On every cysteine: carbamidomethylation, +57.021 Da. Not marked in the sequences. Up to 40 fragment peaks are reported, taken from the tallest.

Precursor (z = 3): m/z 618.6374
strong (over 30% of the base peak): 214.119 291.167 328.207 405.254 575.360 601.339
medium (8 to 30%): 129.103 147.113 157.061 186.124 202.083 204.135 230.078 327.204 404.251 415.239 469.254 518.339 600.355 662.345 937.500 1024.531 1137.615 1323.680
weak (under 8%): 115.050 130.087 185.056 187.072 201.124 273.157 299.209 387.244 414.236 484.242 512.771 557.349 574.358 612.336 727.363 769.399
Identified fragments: y1 147.113, y4 484.242, y5 612.336, y6 727.363, y8 937.500, y8^2 469.254, y9 1024.531, y9^2 512.771, y10 1137.615, y12 1323.680, y12^2 662.345, y14^2 769.399, b2 202.083, y1-18 129.103, y1-17 130.087, b2-17 185.056
Candidates:
* SNNN(deam)VGELSPLDKSSYK as its M+1 isotope (prob. 0.70)
* SNN(deam)NVGELSPLDKSSYK as its M+1 isotope (prob. 0.20)
Measured neutral mass: 1852.890 Da (M+1 peak)

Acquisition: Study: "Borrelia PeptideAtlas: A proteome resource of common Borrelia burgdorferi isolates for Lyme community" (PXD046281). The analysed material came from Borreliella burgdorferi. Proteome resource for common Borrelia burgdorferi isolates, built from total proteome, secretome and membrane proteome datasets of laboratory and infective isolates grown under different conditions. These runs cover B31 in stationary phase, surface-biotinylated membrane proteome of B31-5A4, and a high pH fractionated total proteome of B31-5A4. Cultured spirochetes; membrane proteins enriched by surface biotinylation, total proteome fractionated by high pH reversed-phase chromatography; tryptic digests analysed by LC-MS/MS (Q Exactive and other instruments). Experimental condition: run type: fraction series; strain: B31-5A4; extract: total proteome, high pH reversed-phase fractionation; fraction: fraction 11.